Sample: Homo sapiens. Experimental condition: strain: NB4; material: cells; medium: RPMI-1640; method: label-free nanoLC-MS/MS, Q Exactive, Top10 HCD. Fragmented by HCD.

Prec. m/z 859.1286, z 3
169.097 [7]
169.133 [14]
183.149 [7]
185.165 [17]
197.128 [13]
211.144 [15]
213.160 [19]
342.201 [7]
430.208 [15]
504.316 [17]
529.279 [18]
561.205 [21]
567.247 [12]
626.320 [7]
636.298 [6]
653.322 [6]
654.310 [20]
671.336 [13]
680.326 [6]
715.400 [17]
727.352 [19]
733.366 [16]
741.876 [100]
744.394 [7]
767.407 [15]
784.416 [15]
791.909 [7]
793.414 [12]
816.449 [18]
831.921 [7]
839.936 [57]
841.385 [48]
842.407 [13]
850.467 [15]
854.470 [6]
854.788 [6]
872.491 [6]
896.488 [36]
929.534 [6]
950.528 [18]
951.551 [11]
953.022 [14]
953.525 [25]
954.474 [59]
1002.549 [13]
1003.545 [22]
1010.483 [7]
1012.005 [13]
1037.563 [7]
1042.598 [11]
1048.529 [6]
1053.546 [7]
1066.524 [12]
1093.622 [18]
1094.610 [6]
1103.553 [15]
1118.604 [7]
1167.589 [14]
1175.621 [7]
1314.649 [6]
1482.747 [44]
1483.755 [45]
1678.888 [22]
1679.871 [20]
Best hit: LAGNSDLILPVPAFNVINGGSHAGNK
Chance of being right: 0.90
Runners-up: nothing close
Modifications: none; Formula: C114H183N33O35; Share of listed intensity explained: 65%; Backbone bonds with an ion: 10 of 25; From protein: Gamma-enolase (ENO2, P09104); Order not fixed by the main ion series: L1-L7, P10-V11, P12-A13, G19-K26
Peak identities: 727.35 y8, 841.39 y9, 954.47 y10, 1053.55 y11, 1167.59 y12, 1314.65 y13, 1482.75 y15, 741.88 y15++, 1678.89 y17, 839.94 y17++, 896.49 y18++, 953.02 y19++, 671.34 b7, 784.42 b8, 1093.62 b11, 733.37 y15-NH3++, 653.32 b7-H2O, 654.31 b7-NH3, 169.10 PA internal, 169.13 PV-CO internal, 183.15 LP-CO internal, 185.17 VI-CO internal, 197.13 PV internal, 211.14 LP internal, 213.16 VI internal, 342.20 DLI internal, 430.21 PAFN internal, 529.28 PAFNV internal, 953.53 y19++ isotope, 1483.76 y15 isotope